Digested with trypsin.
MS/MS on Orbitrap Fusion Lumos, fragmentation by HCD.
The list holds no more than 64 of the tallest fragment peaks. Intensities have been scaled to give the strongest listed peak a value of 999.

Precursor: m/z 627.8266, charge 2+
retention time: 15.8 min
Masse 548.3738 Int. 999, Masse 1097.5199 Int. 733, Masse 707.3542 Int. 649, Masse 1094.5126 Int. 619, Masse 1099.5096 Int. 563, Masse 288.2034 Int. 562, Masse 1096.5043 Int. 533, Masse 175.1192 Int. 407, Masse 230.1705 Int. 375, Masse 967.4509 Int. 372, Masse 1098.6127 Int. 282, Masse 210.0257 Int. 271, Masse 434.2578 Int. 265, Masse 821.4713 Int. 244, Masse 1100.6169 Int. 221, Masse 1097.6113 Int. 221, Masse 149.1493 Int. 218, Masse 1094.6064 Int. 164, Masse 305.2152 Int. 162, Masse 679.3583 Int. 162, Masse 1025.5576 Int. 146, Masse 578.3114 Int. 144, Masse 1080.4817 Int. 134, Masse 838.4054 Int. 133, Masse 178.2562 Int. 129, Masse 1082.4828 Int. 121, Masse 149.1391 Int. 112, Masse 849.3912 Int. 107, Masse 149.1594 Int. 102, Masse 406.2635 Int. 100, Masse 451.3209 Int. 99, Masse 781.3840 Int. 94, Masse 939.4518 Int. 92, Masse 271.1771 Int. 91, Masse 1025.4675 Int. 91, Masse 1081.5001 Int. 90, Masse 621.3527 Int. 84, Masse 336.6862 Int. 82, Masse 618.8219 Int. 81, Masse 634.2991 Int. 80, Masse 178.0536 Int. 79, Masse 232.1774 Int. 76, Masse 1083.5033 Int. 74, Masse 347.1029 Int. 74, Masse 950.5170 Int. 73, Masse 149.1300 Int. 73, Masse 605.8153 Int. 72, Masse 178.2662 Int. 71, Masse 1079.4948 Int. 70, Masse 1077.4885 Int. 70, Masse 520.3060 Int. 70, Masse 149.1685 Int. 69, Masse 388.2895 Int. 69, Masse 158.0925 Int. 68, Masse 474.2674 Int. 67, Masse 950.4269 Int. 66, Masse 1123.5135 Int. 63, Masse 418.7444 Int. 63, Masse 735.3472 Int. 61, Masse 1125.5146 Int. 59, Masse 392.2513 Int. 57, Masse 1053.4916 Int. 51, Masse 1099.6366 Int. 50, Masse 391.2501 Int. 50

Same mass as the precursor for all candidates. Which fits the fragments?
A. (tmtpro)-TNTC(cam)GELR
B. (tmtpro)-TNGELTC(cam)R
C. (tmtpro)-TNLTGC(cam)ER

A, sequence (tmtpro)-TNTC(cam)GELR.

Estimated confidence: confident
Annotated peaks: 158.0925: y1-NH3, 175.1192: y1, 271.1771: y2-NH3, 288.2034: y2, 305.2152: tag ion, 347.1029: int C(cam)GE, 406.2635: b1, 474.2674: y4, 520.3060: b2, 618.8219: parent-H2O++, 621.3527: b3, 634.2991: y5, 735.3472: y6, 781.3840: b4, 838.4054: b5, 849.3912: y7, 939.4518: a6, 950.4269: b6-NH3, 967.4509: b6